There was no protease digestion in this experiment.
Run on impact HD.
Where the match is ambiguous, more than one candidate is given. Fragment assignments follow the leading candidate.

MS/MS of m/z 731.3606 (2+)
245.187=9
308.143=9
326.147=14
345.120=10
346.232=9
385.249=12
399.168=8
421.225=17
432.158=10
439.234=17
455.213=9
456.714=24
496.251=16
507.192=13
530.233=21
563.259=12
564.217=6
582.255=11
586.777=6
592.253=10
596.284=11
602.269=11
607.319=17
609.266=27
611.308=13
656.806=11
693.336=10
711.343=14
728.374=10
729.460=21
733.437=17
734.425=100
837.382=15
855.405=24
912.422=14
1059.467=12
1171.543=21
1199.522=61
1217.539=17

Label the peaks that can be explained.
245.187 y2 | 346.232 y3 | 607.319 y6 | 326.147 b3 | 439.234 b4 | 496.251 b5 | 711.343 b8 | 855.405 b10 | 912.422 b11 | 456.714 b11++ | 1059.467 b12 | 530.233 b12++ | 1217.539 b14 | 609.266 b14++ | 385.249 y4-H2O | 308.143 b3-H2O | 421.225 b4-H2O | 693.336 b8-H2O | 837.382 b10-H2O | 1199.522 b14-H2O | 656.806 b15-H2O++

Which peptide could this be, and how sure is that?
THSLGGGTGSGM(+15.99)GTLL (near certain)

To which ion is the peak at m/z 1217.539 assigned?
m/z 1217.539 is b14: the first 14 residues (THSLGGGTGSGMGT), charge 1+.

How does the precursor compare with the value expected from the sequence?
Computed m/z 731.3537, giving +9.4 ppm error.

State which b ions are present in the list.
b3, b4, b5, b8, b10, b11, b12 and b14.

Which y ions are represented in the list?
y2, y3 and y6.